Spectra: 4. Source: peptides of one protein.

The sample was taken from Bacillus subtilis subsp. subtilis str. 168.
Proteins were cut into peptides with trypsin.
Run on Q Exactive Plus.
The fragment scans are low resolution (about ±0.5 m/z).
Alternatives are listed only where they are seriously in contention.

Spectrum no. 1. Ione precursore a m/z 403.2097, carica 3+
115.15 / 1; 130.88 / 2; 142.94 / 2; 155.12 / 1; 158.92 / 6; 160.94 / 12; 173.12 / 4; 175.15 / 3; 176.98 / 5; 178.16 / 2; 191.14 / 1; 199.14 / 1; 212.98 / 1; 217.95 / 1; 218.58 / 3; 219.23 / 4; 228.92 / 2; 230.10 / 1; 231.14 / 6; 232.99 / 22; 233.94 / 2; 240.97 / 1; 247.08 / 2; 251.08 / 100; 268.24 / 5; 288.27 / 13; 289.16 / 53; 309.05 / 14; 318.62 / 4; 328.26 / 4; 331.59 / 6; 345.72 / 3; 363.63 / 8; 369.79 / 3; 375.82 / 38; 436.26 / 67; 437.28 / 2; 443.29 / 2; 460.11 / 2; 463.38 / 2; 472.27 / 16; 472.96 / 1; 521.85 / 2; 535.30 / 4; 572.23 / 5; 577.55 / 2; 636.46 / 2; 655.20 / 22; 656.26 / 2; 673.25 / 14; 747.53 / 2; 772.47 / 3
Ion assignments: y1 +R 175.15; y2 +N 289.16; y3 +F 436.26; y3++ 218.58; y4 +V 535.30; y4++ 268.24; y5 +T 636.46; y5++ 318.62; b2 +M[Oxidation]V 247.08; b5 +PVE 572.23; b6 +T 673.25; b7 +V 772.47; y8-H2O++ 472.27; b6-H2O++ 328.26; y3 13C 437.28
Possible identities:
- M[Oxidation]VPVETVFNR (99%)

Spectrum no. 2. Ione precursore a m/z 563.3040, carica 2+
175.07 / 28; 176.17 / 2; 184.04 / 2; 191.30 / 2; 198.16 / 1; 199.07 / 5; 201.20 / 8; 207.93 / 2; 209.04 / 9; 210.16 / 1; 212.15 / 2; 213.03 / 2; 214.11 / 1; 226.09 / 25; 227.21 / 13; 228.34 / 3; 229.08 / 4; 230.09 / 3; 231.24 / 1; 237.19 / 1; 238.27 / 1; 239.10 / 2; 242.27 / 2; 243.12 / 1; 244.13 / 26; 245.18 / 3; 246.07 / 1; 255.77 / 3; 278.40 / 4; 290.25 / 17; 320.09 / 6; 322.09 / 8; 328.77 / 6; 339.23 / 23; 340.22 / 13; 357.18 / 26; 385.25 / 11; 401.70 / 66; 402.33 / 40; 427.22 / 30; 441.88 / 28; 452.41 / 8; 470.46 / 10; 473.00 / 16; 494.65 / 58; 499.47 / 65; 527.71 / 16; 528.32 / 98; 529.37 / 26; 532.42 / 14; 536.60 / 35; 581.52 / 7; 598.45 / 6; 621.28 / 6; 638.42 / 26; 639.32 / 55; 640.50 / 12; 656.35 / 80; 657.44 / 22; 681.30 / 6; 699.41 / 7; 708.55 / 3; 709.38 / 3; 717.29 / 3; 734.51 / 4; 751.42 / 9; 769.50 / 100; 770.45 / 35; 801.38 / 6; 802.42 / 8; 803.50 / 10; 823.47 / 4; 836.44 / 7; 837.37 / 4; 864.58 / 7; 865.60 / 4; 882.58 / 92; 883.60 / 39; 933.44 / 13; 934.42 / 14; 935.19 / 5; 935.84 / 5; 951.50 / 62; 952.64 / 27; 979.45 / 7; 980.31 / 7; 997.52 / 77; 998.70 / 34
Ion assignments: y1 +R 175.07; y2 +D 290.25; y3 +H 427.22; y4 +T 528.32; y5 +Q 656.35; y5++ 328.77; y6 +L 769.50; y6++ 385.25; y7 +I 882.58; y7++ 441.88; y8 +D 997.52; y8++ 499.47; b2 +KD 244.13; b3 +I 357.18; b4 +L 470.46; b5 +Q 598.45; b6 +T 699.41; b7 +H 836.44; b8 +D 951.50; y6-H2O 751.42; y7-H2O 864.58; y8-H2O 979.45; b2-H2O 226.09; b3-H2O 339.23; b8-H2O 933.44; b8-NH3 934.42; y4 13C 529.37; y5 13C 657.44; y6 13C 770.45; b7 13C 837.37; y7-H2O 13C 865.60; y7 13C 883.60; b8 13C 952.64; y8 13C 998.70
Possible identities:
- KDILQTHDR (99%)

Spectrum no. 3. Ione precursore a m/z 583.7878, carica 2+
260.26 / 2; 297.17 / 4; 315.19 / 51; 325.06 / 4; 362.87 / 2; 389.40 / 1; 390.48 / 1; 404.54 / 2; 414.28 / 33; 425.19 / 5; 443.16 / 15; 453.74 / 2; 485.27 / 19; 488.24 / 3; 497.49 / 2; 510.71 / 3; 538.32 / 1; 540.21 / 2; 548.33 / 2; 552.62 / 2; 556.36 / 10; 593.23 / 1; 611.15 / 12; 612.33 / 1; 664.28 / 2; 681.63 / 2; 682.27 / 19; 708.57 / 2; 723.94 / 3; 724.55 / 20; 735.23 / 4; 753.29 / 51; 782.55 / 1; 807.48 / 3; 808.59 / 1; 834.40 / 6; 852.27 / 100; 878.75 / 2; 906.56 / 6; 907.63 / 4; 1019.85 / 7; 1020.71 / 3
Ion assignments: y3 +PAK 315.19; y4 +V 414.28; y5 +A 485.27; y6 +A 556.36; y8 +PA 724.55; y8++ 362.87; b4 443.16; b5 +P 540.21; b6 +A 611.15; b7 +A 682.27; b8 +A 753.29; b9 +V 852.27; y3-H2O 297.17; b4-H2O 425.19; b6-H2O 593.23; b7-H2O 664.28; b8-H2O 735.23; b9-H2O 834.40; b6 13C 612.33
Possible identities:
- [Gln->pyro-Glu]-QEDSPAAAVPAK (99%)

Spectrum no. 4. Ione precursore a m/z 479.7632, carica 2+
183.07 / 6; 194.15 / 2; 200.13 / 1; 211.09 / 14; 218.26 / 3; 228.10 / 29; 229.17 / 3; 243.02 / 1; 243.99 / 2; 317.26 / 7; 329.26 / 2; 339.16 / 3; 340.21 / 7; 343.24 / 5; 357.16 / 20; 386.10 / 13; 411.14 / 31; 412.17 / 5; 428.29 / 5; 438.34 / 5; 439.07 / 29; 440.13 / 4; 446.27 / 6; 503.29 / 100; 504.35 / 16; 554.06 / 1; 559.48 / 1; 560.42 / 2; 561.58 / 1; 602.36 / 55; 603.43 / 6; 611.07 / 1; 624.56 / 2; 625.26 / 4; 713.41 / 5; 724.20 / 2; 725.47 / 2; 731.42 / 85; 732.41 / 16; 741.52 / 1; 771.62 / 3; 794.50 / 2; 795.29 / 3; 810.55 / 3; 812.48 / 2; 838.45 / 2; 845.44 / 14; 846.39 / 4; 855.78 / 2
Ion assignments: y2 +AK 218.26; y3 +V 317.26; y4 +E 446.27; y5 +G 503.29; y6 +V 602.36; y7 +E 731.42; y8 +N 845.44; b2 +LN 228.10; b3 +E 357.16; b8 812.48; b2-NH3 211.09; b3-H2O 339.16; b3-NH3 340.21; b4-H2O 438.34; b6-NH3 625.26; b8-H2O 794.50; a3 329.26; y5 13C 504.35; y6 13C 603.43; y7 13C 732.41; y8 13C 846.39
Possible identities:
- LNEVGEVAK (99%)

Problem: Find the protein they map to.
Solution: Chemotaxis protein CheA (cheA, P29072).

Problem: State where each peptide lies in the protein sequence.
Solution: LNEVGEVAK (190-198), QEDSPAAAVPAK (260-271), MVPVETVFNR (354-363), KDILQTHDR (571-579).

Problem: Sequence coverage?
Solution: 40 out of 672 residues (6%).